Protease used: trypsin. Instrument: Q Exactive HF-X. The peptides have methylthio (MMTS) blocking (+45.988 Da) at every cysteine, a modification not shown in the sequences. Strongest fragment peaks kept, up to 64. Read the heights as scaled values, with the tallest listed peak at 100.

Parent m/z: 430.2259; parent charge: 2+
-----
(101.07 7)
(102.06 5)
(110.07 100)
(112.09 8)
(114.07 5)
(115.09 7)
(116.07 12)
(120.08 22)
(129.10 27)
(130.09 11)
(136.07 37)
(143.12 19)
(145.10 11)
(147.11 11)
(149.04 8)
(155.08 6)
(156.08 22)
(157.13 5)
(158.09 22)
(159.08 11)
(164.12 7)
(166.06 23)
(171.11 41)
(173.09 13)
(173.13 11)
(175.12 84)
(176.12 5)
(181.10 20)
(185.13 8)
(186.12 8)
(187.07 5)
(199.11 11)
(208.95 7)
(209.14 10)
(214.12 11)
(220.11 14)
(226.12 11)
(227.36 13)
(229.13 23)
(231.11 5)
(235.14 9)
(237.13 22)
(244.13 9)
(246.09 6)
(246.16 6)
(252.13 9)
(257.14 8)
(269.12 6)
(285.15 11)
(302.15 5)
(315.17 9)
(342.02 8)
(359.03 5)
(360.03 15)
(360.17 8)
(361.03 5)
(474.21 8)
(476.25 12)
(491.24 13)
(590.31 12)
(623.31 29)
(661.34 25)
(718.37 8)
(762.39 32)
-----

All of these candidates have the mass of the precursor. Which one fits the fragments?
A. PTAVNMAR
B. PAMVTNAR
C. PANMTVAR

Choice A (PTAVNMAR).

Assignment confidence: 0.99
Fragment matches: 112.09 imm(R-NH3) | 158.09 y1-NH3+ | 171.11 a2+ | 175.12 y1+ | 176.12 y1+ isotope | 181.10 b2-H2O+ | 199.11 b2+ | 229.13 y2-NH3+ | 246.16 y2+ | 252.13 b3-H2O+ | 285.15 internal AVN | 360.17 y3-NH3+ | 474.21 y4-NH3+ | 491.24 y4+ | 590.31 y5+ | 661.34 y6+ | 762.39 y7+